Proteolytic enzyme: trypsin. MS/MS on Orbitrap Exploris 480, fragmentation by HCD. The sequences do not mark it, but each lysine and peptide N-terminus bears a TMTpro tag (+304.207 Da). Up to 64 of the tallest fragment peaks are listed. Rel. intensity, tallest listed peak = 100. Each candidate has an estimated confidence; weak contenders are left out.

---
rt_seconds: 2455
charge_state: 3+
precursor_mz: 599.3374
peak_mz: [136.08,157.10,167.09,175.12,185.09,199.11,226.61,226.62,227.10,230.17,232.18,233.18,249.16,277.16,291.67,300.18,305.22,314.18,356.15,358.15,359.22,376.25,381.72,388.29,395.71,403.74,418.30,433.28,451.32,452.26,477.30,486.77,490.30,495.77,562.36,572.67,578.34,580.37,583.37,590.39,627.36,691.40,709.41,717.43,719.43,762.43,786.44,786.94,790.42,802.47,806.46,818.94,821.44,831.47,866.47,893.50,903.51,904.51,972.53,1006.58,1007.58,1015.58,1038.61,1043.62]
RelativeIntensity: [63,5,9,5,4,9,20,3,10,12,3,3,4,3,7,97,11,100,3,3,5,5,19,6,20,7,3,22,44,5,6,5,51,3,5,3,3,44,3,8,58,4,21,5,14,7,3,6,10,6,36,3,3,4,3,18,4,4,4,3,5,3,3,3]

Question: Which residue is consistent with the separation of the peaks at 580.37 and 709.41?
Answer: The gap comes to 129.04. The residue that fits is glutamate (E), residue mass 129.04.

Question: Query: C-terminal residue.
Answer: That is lysine (K).

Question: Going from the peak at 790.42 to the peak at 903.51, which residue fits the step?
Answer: The peaks are 113.09 apart, matching leucine or isoleucine (L/I) with residue mass 113.08.

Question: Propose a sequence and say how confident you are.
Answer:
1) QGHYLSPEEK 0.99

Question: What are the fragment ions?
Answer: Imm-Y = 136.08 | int(SP-CO) = 157.10 | int(SP) = 185.09 | int(PE-CO) = 199.11 | int(PE) = 227.10 | int(YL-CO) = 249.16 | int(YL) = 277.16 | whole tag = 305.22 | b3²⁺ = 314.18 | int(PEE) = 356.15 | int(GHY) = 358.15 | b4²⁺ = 395.71 | y4²⁺ = 403.74 | b1 = 433.28 | y1 = 451.32 | b5²⁺ = 452.26 | b6-H2O²⁺ = 486.77 | b2 = 490.30 | b6²⁺ = 495.77 | y2-H2O = 562.36 | y2 = 580.37 | b3 = 627.36 | y3-H2O = 691.40 | y3 = 709.41 | a4 = 762.43 | b4 = 790.42 | y4 = 806.46 | y5 = 893.50 | b5 = 903.51 | b6-H2O = 972.53 | y6 = 1006.58
Looks chimeric with: ATLEM(ox)VNHEK, 3+, precursor 599.34. Ions: b2 = 477.30 | b3 = 590.39 | y3 = 717.43 | b4 = 719.43 | y4 = 831.47 | b5 = 866.47